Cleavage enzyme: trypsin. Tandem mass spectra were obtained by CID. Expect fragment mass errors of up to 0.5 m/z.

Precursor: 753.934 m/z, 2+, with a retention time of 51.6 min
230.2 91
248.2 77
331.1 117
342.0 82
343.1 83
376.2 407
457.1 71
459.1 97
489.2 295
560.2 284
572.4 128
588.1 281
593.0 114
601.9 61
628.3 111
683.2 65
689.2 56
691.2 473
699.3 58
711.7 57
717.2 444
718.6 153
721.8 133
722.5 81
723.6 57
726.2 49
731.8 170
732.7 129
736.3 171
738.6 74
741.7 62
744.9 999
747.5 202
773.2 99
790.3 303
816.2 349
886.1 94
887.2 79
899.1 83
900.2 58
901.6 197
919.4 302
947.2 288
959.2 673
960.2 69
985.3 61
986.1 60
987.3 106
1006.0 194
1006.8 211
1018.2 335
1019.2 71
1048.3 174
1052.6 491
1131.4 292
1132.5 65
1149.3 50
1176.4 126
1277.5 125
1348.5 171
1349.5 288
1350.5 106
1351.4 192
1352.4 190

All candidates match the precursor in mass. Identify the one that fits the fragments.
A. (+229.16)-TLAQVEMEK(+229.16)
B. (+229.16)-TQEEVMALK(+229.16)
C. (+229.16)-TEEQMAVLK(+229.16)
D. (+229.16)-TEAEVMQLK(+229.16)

B - (+229.16)-TQEEVMALK(+229.16). How many b and y ions does each candidate match? 4 for A, 16 for B, 10 for C and 6 for D.

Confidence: firm
Fragment matches:
744.9  p-18^2
691.2  y4
717.2  b4
376.2  y1
816.2  b5
1018.2  b7
790.3  y5
919.4  y6
489.2  y2
1131.4  b8
947.2  b6
560.2  y3
588.1  b3
1048.3  y7
1176.4  y8
331.1  b1
773.2  y5-17
459.1  b2
1019.2  b7 isotope
1132.5  b8 isotope
689.2  a4